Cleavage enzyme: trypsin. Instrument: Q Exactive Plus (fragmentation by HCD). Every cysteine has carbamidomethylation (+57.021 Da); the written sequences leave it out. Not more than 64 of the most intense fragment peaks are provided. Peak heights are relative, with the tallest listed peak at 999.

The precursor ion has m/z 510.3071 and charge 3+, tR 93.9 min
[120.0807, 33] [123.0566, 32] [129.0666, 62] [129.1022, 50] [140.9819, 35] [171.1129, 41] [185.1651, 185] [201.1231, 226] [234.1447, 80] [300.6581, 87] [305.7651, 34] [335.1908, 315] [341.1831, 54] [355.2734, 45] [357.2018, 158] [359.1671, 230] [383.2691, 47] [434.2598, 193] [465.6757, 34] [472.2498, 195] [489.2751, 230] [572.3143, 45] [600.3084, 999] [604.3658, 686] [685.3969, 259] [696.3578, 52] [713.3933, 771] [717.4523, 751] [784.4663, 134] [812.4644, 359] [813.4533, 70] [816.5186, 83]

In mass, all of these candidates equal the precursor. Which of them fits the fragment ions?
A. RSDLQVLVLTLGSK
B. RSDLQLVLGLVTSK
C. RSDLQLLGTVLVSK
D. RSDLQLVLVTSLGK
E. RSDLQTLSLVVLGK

Option: B; peptide: RSDLQLVLGLVTSK.

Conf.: secure
Assignments: y2 at 234.1447, y3 at 335.1908, y4 at 434.2598, y6 at 604.3658, y7 at 717.4523, y8 at 816.5186, b3 at 359.1671, b4 at 472.2498, b5 at 600.3084, b5++ at 300.6581, b6 at 713.3933, b6++ at 357.2018, b7 at 812.4644, y1-H2O at 129.1022, a5 at 572.3143, a6 at 685.3969, a7 at 784.4663, LG internal at 171.1129, VT internal at 201.1231